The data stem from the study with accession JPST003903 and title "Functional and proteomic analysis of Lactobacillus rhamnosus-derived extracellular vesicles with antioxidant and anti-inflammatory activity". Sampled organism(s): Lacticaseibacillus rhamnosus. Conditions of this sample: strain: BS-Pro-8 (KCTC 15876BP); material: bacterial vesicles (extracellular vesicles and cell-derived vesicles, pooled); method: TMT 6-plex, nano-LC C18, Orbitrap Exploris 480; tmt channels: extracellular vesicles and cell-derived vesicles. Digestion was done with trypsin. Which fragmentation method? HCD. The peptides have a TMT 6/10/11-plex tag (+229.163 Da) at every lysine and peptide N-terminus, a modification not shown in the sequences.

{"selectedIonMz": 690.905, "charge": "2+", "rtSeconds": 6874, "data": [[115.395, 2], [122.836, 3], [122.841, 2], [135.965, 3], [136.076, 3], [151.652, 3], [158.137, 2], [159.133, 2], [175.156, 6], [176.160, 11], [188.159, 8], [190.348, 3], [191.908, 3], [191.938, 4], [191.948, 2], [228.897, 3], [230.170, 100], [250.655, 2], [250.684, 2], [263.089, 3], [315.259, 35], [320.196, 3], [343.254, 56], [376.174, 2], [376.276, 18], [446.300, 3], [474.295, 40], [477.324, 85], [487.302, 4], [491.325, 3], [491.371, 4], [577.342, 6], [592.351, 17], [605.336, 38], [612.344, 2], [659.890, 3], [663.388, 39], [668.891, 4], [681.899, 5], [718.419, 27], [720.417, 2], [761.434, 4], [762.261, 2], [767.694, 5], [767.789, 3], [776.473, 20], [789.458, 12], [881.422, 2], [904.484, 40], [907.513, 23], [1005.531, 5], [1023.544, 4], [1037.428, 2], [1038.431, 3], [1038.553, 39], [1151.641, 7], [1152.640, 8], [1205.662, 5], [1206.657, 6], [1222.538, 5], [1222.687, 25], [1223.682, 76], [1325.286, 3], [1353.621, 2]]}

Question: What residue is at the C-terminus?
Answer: Lysine, written K.

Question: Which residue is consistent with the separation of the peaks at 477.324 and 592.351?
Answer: Delta = 115.027; match: aspartate (D) (residue mass 115.027).

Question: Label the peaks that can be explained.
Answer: intact tag at 230.170, y2 at 477.324, b1 at 343.254, b6 at 904.484, b2 at 474.295, y4 at 663.388, y7 at 1038.553, b3 at 605.336, a1 at 315.259, b4 at 718.419, y6 at 907.513, y5 at 776.473, y1 at 376.276, y3 at 592.351, b5 at 789.458, a3 at 577.342, precursor-H2O²⁺ at 681.899, b7 at 1005.531, a2 at 446.300, MM internal at 263.089, MMI internal at 376.174

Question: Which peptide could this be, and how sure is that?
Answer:
1. IMMIADTK (confidence 0.99)

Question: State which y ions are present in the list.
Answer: y1, y2, y3, y4, y5, y6 and y7.

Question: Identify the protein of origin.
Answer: PTS system sucrose-specific EIIBCA component (BWR10_02750, A0AAX0K5Q2), residues 54 to 61; number of other genes with the same peptide: 4.